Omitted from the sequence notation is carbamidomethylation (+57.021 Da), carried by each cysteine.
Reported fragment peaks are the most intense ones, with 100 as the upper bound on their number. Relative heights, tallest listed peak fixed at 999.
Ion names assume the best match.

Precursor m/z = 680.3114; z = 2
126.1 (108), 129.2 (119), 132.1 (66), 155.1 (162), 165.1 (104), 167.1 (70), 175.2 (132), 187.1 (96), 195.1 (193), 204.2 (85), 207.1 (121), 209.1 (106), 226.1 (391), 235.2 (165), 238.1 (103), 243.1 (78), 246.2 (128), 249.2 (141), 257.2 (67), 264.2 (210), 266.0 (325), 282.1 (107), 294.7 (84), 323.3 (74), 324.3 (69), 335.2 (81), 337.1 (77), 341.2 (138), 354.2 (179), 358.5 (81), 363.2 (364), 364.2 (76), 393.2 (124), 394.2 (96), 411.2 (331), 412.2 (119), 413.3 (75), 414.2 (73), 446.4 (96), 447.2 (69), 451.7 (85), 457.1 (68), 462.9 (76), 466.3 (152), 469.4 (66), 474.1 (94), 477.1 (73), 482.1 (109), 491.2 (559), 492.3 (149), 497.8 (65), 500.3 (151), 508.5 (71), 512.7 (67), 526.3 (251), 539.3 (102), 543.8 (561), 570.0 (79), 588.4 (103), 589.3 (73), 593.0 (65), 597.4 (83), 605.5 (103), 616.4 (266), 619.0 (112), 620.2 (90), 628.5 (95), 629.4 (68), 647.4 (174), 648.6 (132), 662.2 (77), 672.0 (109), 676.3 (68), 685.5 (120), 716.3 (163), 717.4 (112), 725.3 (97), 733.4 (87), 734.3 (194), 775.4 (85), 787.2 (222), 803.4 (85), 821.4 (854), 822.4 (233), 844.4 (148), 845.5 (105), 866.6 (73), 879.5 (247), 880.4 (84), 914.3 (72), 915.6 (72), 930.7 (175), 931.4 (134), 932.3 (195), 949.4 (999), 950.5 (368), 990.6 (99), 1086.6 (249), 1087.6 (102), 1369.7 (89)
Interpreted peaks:
| m/z | ion |
|---|---|
| 175.2 | y1 |
| 363.2 | y3 |
| 500.3 | y4 |
| 647.4 | y5 |
| 734.3 | y6 |
| 821.4 | y7 |
| 949.4 | y8 |
| 1086.6 | y9 |
| 543.8 | y9++ |
| 411.2 | b3 |
| 539.3 | b4 |
| 716.3 | y6-H2O |
| 803.4 | y7-H2O |
| 931.4 | y8-H2O |
| 393.2 | b3-H2O |
| 246.2 | a2 |
| 364.2 | y3 isotope |
| 412.2 | b3 isotope |
| 822.4 | y7 isotope |
| 950.5 | y8 isotope |
| 1087.6 | y9 isotope |
Putative peptide: SWHQSSFHSTR, secure
Modifications: none; Theoretical neutral mass: 1358.6116 Da; Error: -2.5 ppm; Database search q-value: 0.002; From protein: Plakophilin-2 (PKP2, Q99959); Location: 289-299; Precursor neutral mass: 1358.608 Da; Peptide ends: one end was not made by the enzyme

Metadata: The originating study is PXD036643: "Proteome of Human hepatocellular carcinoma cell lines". This one is from Homo sapiens. Proteins were digested with trypsin. Spectra from Q Exactive HF, fragmentation method HCD. The fragment scans are low resolution (about ±0.5 m/z).